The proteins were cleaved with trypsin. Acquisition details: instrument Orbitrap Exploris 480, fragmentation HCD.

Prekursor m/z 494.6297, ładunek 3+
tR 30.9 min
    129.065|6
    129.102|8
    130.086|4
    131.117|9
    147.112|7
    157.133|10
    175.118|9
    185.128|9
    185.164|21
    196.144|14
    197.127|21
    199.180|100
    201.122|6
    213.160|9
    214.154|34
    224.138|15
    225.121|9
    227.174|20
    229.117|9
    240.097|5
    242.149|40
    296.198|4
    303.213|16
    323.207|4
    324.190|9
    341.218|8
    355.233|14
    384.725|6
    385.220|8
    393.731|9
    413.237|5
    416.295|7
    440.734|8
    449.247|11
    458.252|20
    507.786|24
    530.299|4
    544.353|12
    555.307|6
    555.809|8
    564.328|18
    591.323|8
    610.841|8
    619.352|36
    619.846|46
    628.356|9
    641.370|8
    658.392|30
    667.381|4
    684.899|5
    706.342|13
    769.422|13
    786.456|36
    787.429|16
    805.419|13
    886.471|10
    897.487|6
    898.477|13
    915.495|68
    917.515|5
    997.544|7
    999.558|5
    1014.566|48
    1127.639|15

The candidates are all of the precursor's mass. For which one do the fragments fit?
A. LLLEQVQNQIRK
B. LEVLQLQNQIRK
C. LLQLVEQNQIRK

The answer is C. Totals of matched b and y ions: 10 for A, 8 for B and 17 for C.

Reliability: 0.99
Fragment annotation: 129.102 = y_1-H2O | 130.086 = y_1-NH3 | 147.112 = y_1 | 185.164 = internal-LV-CO | 199.180 = a_2 | 201.122 = internal-VE-CO | 213.160 = internal-LV | 214.154 = internal-LQ-CO | 227.174 = b_2 | 229.117 = internal-VE | 242.149 = internal-LQ | 303.213 = y_2 | 341.218 = internal-QLV | 355.233 = b_3 | 385.220 = y_6-NH3²⁺ | 393.731 = y_6²⁺ | 416.295 = y_3 | 449.247 = y_7-H2O²⁺ | 458.252 = y_7²⁺ | 507.786 = y_8²⁺ | 544.353 = y_4 | 555.809 = y_9-NH3²⁺ | 564.328 = y_9²⁺ | 619.352 = y_10-H2O²⁺ | 619.846 = y_10-NH3²⁺ | 628.356 = y_10²⁺ | 641.370 = y_5-NH3 | 658.392 = y_5 | 684.899 = y_11²⁺ | 769.422 = y_6-NH3 | 786.456 = y_6 | 897.487 = y_7-H2O | 898.477 = y_7-NH3 | 915.495 = y_7 | 997.544 = y_8-NH3 | 1014.566 = y_8 | 1127.639 = y_9